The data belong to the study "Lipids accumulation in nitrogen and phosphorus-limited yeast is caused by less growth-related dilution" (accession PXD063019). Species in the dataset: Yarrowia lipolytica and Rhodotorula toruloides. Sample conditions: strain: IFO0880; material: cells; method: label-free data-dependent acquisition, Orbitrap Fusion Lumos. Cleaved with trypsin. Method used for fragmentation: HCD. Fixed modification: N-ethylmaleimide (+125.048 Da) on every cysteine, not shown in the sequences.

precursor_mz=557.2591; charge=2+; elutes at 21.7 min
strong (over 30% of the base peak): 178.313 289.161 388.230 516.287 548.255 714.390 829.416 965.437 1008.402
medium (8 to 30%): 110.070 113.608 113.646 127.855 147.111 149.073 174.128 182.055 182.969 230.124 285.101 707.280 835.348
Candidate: M[Oxidation]HDPTQVNR
Estimated confidence: 98%
Next best: -
PTMs: oxidation on M1
Mass error: +0.3 ppm
Intensity explained: 50%
Bonds covered: 5 of 8
Precursor neutral mass: 1112.504 Da
Fragment assignments: 110.070 immonium H, 285.101 b2, 289.161 y2, 388.230 y3, 516.287 y4, 548.255 prec-H2O++, 714.390 y6, 829.416 y7